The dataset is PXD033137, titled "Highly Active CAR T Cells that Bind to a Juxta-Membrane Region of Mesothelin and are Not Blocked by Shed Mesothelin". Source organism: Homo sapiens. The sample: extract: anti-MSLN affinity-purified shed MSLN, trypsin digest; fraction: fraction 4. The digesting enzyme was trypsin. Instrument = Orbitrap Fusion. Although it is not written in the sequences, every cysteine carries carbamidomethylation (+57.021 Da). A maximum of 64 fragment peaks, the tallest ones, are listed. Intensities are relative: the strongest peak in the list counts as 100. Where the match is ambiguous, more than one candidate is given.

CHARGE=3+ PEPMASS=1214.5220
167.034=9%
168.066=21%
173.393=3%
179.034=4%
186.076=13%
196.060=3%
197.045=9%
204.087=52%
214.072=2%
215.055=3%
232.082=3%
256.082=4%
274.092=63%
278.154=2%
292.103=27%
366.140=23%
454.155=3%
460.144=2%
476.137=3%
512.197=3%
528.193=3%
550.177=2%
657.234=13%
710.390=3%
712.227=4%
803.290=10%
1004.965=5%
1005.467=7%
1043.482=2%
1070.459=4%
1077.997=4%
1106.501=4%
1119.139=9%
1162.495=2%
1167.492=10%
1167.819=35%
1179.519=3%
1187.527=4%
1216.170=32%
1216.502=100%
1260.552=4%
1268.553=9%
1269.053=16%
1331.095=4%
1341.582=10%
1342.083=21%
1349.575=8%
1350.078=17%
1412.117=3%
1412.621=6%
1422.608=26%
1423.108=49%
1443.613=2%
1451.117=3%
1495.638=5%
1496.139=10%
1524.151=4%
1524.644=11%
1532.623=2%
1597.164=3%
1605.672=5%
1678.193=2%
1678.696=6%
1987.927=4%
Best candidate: no peptide assigned